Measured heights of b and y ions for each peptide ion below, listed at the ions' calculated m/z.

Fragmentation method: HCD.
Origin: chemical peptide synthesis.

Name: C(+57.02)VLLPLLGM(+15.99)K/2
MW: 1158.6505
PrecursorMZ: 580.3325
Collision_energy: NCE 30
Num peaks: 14
147.113 2 y1
260.106 82 b2
294.148 3 y2
337.699 5 y6++
351.170 12 y3
373.190 66 b3
394.241 1 y7++
464.254 7 y4
486.274 6 b4
577.338 2 y5
674.391 100 y6
787.475 34 y7
900.559 63 y8
999.627 3 y9

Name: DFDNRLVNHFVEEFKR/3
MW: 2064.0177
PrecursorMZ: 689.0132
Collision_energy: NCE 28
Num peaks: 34
175.119 29 y1
263.103 5 b2
303.214 3 y2
324.640 1 b5++
354.687 1 y5++
378.130 1 b3
381.182 1 b6++
404.222 2 y6++
450.282 10 y3
477.756 14 y7++
487.738 3 b8++
546.285 29 y8++
556.268 100 b9++
579.325 15 y4
603.307 12 y9++
629.802 66 b10++
648.274 3 b5
652.841 3 y10++
679.336 31 b11++
708.367 49 y5
709.383 14 y11++
743.857 10 b12++
761.358 5 b6
807.436 78 y6
844.455 3 y13++
860.426 10 b7
881.913 2 b14++
901.968 9 y14++
945.960 7 b15++
954.504 37 y7
974.469 38 b8
1091.563 3 y8
1111.528 9 b9
1205.606 3 y9

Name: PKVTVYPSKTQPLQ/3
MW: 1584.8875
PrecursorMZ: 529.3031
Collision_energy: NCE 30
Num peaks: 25
147.076 100 y1
226.155 23 b2
260.160 7 y2
263.173 2 b5++
325.223 16 b3
344.705 10 b6++
357.213 25 y3
393.231 1 b7++
426.271 9 b4
449.753 38 y8++
485.272 2 y4
525.340 25 b5
531.285 7 y9++
551.319 2 b10++
586.320 2 y5
615.348 54 b11++
663.874 8 b12++
688.403 42 b6
714.414 6 y6
720.417 21 b13++
785.456 2 b7
801.446 13 y7
872.488 2 b8
898.499 45 y8
1229.689 2 b11